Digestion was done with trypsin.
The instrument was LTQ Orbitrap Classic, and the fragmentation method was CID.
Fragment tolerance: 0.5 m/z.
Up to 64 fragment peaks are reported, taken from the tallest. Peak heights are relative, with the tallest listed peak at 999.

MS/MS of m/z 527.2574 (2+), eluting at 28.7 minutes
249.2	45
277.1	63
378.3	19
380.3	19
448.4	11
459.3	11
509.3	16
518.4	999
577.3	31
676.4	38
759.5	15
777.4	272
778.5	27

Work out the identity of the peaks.
249.2 (a2); 277.1 (b2); 378.3 (b3); 518.4 (precursor-H2O²⁺); 577.3 (y5); 676.4 (y6); 759.5 (y7-H2O); 777.4 (y7)

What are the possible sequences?
LYTVEDGEK
Posterior probability: 99%

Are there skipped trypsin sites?
Count: 0.

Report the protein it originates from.
Peptidyl-prolyl cis-trans isomerase (KHY35_14045, A0A6A2JHP0), residues 15 to 23; the same sequence is also encoded elsewhere (other genes: 2).